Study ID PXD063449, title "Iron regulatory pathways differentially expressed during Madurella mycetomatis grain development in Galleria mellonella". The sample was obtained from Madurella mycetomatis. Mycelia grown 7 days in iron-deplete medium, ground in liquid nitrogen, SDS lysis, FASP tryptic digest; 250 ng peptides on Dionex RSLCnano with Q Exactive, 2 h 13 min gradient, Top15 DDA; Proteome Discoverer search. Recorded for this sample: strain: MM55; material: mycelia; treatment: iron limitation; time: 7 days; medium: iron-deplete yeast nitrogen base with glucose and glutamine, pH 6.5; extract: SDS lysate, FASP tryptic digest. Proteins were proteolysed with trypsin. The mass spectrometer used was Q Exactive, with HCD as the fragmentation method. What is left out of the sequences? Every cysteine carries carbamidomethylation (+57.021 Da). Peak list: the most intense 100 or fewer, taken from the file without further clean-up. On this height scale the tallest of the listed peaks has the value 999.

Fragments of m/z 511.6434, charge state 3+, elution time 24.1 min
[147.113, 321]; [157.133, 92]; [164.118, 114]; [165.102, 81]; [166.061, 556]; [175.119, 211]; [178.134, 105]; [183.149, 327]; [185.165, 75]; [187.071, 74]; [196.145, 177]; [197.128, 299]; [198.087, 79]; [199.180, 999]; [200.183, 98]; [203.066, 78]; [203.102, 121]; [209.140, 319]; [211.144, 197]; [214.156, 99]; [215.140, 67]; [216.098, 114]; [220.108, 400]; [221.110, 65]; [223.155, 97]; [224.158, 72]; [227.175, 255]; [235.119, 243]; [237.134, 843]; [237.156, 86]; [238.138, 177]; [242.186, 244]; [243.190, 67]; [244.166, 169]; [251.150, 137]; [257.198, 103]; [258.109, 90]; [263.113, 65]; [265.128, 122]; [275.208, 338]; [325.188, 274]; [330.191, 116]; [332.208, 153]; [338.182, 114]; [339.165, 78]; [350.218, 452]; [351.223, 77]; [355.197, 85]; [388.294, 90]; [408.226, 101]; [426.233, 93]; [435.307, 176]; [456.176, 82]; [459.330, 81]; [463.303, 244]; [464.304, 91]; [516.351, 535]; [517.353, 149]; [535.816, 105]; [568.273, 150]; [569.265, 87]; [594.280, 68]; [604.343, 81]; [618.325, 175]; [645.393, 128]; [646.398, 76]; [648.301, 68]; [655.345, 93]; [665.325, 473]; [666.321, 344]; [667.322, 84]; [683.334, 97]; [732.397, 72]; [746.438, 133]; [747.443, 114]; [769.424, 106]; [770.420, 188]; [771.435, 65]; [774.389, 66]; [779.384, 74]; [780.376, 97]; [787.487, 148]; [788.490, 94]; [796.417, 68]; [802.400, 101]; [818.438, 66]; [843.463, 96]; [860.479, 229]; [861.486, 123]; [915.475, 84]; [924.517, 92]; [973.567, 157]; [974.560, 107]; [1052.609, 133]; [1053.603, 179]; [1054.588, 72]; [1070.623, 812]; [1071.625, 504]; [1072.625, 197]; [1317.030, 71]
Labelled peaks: 147.113 -> y1 +K, 275.208 -> y2 +K, 388.294 -> y3 +L, 459.330 -> y4 +A, 516.351 -> y5 +G, 645.393 -> y6 +E, 746.438 -> y7 +T, 860.479 -> y8 +N, 973.567 -> y9 +L, 1070.623 -> y10 +P, 535.816 -> y10++, 604.343 -> y11++ +H, 227.175 -> b2 +II, 463.303 -> b4 +VH, 787.487 -> b7 +PLN, 257.198 -> y2-H2O, 843.463 -> y8-NH3, 1052.609 -> y10-H2O, 1053.603 -> y10-NH3, 199.180 -> a2, 435.307 -> a4, 258.109 -> int. EGA, 325.188 -> int. PLN, 350.218 -> int. IVH, 426.233 -> int. PLNT, 200.183 -> a2 isotope, 351.223 -> int. IVH isotope, 464.304 -> b4 isotope, 517.353 -> y5 isotope, 646.398 -> y6 isotope, 747.443 -> y7 isotope, 788.490 -> b7 isotope, 861.486 -> y8 isotope, 1071.625 -> y10 isotope, 1072.625 -> y10 2nd isotope
Putative peptide: IIVHPLNTEGALKK 99%
Modified residues: none
Elemental formula: C70H121N19O19
Intensity explained: 45%
Bonds covered: 12 of 13
Neutral mass: 1531.908 Da